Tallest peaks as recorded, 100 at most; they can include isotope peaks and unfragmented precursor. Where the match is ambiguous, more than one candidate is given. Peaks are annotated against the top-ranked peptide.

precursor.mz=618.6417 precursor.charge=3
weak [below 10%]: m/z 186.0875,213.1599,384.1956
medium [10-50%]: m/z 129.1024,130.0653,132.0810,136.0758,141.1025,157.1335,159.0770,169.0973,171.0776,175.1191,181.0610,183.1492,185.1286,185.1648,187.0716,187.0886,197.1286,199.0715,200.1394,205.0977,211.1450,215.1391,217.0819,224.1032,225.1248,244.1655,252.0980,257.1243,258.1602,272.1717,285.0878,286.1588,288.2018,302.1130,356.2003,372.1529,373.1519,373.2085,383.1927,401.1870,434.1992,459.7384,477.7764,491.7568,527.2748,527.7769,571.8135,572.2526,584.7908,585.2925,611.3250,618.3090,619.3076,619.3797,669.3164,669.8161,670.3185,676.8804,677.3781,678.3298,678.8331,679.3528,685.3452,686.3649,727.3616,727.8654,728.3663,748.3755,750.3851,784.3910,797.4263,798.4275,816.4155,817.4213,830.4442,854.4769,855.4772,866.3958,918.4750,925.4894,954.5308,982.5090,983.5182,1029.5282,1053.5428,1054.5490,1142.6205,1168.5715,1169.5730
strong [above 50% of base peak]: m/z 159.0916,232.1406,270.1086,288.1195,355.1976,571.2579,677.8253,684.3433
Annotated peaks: 157.1335 [internal AI-CO] | 159.0770 [internal SA] | 159.0916 [imm W] | 175.1191 [y1] | 185.1286 [internal AI] | 185.1648 [internal IV-CO] | 186.0875 [internal GQ] | 187.0716 [internal DA] | 199.0715 [b2-H2O] | 213.1599 [internal IV] | 217.0819 [b2] | 232.1406 [y2] | 257.1243 [internal AGQ] | 270.1086 [b3-H2O] | 288.1195 [b3] | 302.1130 [internal WD] | 372.1529 [internal DAGQ] | 373.1519 [internal WDA] | 383.1927 [b4-H2O] | 384.1956 [b4-H2O iso1] | 434.1992 [y4] | 491.7568 [y9(2+)] | 527.2748 [y10(2+)] | 527.7769 [y10(2+) iso1] | 571.2579 [y5] | 584.7908 [y11(2+)] | 585.2925 [y11(2+) iso1] | 669.3164 [y12-NH3(2+)] | 669.8161 [y12-NH3(2+) iso1] | 670.3185 [y12-NH3(2+) iso2] | 677.8253 [y12(2+)] | 678.3298 [y12(2+) iso1] | 678.8331 [y12(2+) iso2] | 684.3433 [y6] | 685.3452 [y6 iso1] | 727.3616 [y13(2+)] | 727.8654 [y13(2+) iso1] | 728.3663 [y13(2+) iso2] | 797.4263 [y7] | 798.4275 [y7 iso1] | 925.4894 [y8] | 982.5090 [y9] | 983.5182 [y9 iso1] | 1053.5428 [y10] | 1054.5490 [y10 iso1] | 1168.5715 [y11] | 1169.5730 [y11 iso1]
Peptide call: ESAIVWDAGQLLHSDGR [0.99]
Molecular formula: C80H124N24O27
Monoisotopic mass: 1852.9068 Da
Precursor error: -1.9 ppm
Matched intensity: 61%
Cleavages seen: 14 of 16
Neutral mass: 1852.903 Da
Order taken from the database: E1-S2, S14-D15

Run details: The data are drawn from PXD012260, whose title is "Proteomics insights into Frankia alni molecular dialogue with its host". Species sampled: Frankia alni ACN14a. Proteins briefly run into SDS-PAGE, excised as a single band, trypsin-digested; peptides analysed by nanoLC-MS/MS on a Q Exactive HF. Sample details: strain: ACN14a. Cleavage enzyme: trypsin.